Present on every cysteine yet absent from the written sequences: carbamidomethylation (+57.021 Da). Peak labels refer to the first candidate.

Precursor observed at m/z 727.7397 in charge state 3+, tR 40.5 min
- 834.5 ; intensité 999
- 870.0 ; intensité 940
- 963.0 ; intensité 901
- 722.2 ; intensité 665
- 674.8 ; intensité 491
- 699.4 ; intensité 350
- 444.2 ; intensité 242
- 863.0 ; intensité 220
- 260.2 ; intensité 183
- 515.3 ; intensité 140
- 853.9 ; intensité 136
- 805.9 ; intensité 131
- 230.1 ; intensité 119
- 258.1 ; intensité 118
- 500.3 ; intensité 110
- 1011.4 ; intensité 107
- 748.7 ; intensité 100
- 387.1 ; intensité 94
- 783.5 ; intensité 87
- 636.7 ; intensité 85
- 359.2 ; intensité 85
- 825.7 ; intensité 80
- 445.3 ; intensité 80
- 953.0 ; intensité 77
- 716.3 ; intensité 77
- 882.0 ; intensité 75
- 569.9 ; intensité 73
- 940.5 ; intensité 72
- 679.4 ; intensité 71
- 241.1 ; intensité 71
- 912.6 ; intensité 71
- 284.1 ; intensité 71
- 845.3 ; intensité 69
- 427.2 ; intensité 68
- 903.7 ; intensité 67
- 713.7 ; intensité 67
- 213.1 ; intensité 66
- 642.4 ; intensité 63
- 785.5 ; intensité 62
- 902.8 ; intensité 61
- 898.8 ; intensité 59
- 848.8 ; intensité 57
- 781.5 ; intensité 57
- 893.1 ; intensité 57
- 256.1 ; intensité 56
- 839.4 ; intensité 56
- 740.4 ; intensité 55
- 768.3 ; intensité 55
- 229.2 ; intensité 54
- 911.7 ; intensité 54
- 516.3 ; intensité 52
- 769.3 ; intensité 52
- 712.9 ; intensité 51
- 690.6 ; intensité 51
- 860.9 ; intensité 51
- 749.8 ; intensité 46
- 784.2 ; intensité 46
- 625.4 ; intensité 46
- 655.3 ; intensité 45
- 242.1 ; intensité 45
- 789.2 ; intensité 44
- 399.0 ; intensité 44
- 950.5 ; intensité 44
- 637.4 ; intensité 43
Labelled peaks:
y2+ 260.2
y3+ 359.2
y5+ 515.3
y13++ 699.4
y14++ 748.7
y15++ 805.9
y17++ 870.0
y18++ 963.0
y19++ 1011.4
y19+++ 674.8
b2+ 258.1
b3+ 444.2
b14++ 783.5
b7-NH3+ 768.3
a2+ 230.1
b16-NH3++ or b16-H2O++ 853.9
b3+ iso1 445.3
y5+ iso1 516.3
First choice: CPWAGNVPIRGMILTGVVLK, probability 99%
Formula: C99H165N27O24S2; Precursor error: +0.5 ppm; Explained intensity: 49%; Bonds covered: 10 of 19; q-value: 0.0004

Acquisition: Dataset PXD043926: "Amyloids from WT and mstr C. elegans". Taxon: Caenorhabditis elegans. The sample: strain: N2; genotype: wild type; material: whole worms; time: young adult; extract: amyloid enrichment (water-recovered, NaCl-precipitated insoluble fraction). The digest was prepared with trypsin. The spectra come from Orbitrap Fusion Lumos, and fragmentation was by HCD. Fragment masses are of low resolution, good to about 0.5 m/z.